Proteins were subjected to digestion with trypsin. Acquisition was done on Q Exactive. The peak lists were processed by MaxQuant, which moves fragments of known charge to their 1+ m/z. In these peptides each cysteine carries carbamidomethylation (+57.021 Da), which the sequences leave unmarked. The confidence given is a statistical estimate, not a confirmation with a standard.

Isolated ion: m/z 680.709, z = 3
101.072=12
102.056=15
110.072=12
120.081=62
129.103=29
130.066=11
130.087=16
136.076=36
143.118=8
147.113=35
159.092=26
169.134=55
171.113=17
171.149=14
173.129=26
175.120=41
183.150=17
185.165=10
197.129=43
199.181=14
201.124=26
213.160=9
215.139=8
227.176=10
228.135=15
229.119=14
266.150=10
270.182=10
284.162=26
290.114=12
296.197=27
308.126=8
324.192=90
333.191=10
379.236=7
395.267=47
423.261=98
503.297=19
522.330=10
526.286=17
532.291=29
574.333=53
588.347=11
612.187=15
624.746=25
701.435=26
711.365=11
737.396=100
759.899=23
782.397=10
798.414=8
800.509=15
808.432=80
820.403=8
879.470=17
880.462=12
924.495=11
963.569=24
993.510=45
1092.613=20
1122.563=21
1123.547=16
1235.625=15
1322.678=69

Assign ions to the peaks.
175.120 → y1
503.297 → y4
574.333 → y5
737.396 → y6
808.432 → y7
879.470 → y8
993.510 → y9
1122.563 → y10
1235.625 → y11
1322.678 → y12
759.899 → y14^2
324.192 → b3
423.261 → b4
522.330 → b5
701.435 → b7-NH3
296.197 → a3
395.267 → a4
169.134 → internal VP-CO
173.129 → internal SL-CO
185.165 → internal VI-CO
197.129 → internal VP
201.124 → internal SL
213.160 → internal VI
266.150 → internal PVS-H2O
284.162 → internal PVS
526.286 → internal PVSLE
101.072 → Q immonium
102.056 → E immonium
136.076 → Y immonium

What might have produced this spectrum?
[Gln->pyro-Glu]-QVIVVPVSLENAAYAQTVR - 99%

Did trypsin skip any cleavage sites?
Zero missed sites.

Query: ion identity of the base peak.
m/z 737.396, ion y6, the last 6 residues (YAQTVR), charge 1+.

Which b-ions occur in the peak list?
b3, b4 and b5.